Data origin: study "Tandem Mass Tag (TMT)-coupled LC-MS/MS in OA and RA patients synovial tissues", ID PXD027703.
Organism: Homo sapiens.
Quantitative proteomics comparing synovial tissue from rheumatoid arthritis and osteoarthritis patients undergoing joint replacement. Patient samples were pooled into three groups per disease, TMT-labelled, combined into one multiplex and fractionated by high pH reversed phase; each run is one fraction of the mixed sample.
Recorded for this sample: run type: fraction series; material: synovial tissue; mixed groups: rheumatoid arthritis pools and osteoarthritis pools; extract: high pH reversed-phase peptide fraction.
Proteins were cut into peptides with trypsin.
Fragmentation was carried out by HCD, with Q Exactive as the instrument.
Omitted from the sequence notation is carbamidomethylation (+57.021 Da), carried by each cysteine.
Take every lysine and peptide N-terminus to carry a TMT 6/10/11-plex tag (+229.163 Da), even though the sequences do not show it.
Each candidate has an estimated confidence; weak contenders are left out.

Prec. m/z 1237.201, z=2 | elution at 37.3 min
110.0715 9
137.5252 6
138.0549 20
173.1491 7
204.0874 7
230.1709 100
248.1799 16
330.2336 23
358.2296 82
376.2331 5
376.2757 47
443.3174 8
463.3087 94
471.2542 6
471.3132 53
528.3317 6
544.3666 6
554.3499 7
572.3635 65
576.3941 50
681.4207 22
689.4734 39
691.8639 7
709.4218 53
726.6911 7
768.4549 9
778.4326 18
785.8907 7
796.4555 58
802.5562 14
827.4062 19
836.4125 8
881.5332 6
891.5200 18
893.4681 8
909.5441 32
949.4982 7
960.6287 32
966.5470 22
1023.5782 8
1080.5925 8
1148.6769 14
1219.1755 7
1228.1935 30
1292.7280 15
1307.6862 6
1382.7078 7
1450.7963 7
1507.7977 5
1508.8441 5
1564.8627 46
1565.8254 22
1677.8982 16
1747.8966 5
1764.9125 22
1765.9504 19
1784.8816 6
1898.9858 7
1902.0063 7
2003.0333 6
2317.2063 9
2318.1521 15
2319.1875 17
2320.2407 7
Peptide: QLTHSLGGGTGSGMGTLLISK (55%); alternatively QLTHSLGGGTGSGMGTLLLSK (40%)
These differ only by I and L, which have the same mass.
Measured neutral mass: 2472.387 Da
Labelled peaks (first sequence):
  110.0715 imm. H
  230.1709 whole tag
  330.2336 a1+
  358.2296 b1+
  376.2757 y1+
  443.3174 a2+
  463.3087 y2+
  471.3132 b2+
  544.3666 a3+
  554.3499 b3-H2O+
  572.3635 b3+
  576.3941 y3+
  681.4207 a4+
  689.4734 y4+
  691.8639 b13++
  709.4218 b4+
  768.4549 a5+
  778.4326 b5-H2O+
  785.8907 b15++
  796.4555 b5+
  802.5562 y5+
  827.4062 b16-H2O++
  836.4125 b16++
  881.5332 a6+
  891.5200 b6-H2O+
  909.5441 b6+
  949.4982 b18++
  960.6287 y7+
  966.5470 b7+
  1023.5782 b8+
  1080.5925 b9+
  1148.6769 y9+
  1228.1935 precursor-H2O++
  1292.7280 y11+
  1307.6862 b12-H2O+
  1382.7078 b13+
  1450.7963 y13+
  1564.8627 y15+
  1784.8816 b17+
  1902.0063 y18+